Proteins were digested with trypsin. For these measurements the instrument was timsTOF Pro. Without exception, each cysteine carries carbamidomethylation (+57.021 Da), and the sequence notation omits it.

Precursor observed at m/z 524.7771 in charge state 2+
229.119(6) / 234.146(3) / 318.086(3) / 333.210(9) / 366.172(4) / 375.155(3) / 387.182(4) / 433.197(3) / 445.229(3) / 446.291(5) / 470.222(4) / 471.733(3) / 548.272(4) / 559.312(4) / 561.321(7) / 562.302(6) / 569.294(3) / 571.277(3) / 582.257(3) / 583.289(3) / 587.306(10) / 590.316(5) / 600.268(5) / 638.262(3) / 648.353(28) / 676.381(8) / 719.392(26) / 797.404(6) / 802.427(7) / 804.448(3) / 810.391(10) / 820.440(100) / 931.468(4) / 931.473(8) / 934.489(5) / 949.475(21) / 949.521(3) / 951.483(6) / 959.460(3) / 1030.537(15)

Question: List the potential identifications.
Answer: {"VETASDLVSK": 0.99}

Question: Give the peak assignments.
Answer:
229.12 b_2
234.15 y_2
333.21 y_3
446.29 y_4
470.22 b_5-H2O
561.32 y_5
648.35 y_6
719.39 y_7
797.40 b_8-H2O
802.43 y_8-H2O
820.44 y_8
931.47 y_9-H2O
949.48 y_9

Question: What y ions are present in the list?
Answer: y2, y3, y4, y5, y6, y7, y8 and y9.

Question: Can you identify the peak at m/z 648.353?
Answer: The peak at m/z 648.353 is assigned to y_6, which represents the last 6 residues (SDLVSK), charge 1+.

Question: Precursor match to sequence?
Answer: The calculated m/z equals 524.7797; accordingly, the error equals -4.9 ppm.